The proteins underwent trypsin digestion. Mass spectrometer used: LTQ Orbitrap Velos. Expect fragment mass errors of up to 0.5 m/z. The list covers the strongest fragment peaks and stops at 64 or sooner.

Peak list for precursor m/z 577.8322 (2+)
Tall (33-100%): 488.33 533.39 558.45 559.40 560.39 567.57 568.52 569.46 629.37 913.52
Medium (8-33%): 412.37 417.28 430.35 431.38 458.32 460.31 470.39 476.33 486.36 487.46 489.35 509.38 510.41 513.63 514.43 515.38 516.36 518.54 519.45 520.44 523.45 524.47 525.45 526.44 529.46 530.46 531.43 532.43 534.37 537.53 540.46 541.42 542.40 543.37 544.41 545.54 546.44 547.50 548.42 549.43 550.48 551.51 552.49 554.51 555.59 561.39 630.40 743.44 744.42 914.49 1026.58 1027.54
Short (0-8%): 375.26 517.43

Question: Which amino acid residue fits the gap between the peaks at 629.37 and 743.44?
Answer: Observed difference: 114.07. Matching residue: asparagine (N). Residue mass: 114.04.

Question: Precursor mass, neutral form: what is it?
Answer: Applying (m/z − 1.00728) × 2 yields 1153.650 Da.

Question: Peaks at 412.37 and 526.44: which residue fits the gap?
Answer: A residue mass of 114.04, that of asparagine (N), matches the observed gap of 114.07.

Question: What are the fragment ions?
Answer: y4 = 532.43, y5 +P = 629.37, y6 +N = 743.44, y8 +GL = 913.52, y9 +L = 1026.58, b4 = 412.37, b5 +N = 526.44, b5-NH3 = 509.38, y5 isotope = 630.40, y6 isotope = 744.42, y8 isotope = 914.49, y9 isotope = 1027.54

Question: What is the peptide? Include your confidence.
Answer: KLGLNPQQTR, firm, 99%

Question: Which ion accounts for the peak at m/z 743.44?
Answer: The signal at m/z 743.44 corresponds to y6, namely the last 6 residues (NPQQTR), charge 1+.